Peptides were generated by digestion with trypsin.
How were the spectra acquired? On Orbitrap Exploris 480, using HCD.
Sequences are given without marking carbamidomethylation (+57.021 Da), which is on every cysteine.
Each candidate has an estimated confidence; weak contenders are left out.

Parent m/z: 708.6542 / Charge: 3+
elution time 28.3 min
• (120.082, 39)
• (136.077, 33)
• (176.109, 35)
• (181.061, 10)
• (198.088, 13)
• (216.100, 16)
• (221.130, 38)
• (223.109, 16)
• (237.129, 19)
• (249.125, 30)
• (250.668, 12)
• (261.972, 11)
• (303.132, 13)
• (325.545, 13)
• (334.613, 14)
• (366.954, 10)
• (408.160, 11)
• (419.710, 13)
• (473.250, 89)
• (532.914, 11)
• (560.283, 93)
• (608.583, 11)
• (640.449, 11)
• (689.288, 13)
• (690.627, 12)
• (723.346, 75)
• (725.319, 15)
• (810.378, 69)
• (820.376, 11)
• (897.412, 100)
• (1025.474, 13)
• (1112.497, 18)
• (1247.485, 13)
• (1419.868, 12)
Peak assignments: 473.250 [y4], 237.129 [y4^2], 560.283 [y5], 723.346 [y6], 810.378 [y7], 897.412 [y8], 1025.474 [y9], 1112.497 [y10], 249.125 [b2], 725.319 [b8], 221.130 [a2], 198.088 [SQ-H2O internal], 216.100 [SQ internal], 303.132 [SSQ internal], 120.082 [Imm-F], 136.077 [Imm-Y]
Rank 1: FTSSSTGGLSSSQSSYSPSNR (prob. 90%)
Modified residues: none
Elemental formula: C86H134N26O37
Bond coverage: 9 of 20
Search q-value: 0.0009
Neutral mass: 2122.941 Da
Termini: one end was not made by the enzyme
Residues the ladder does not order: F1-T2, S3-G8, L9-S11, P18-R21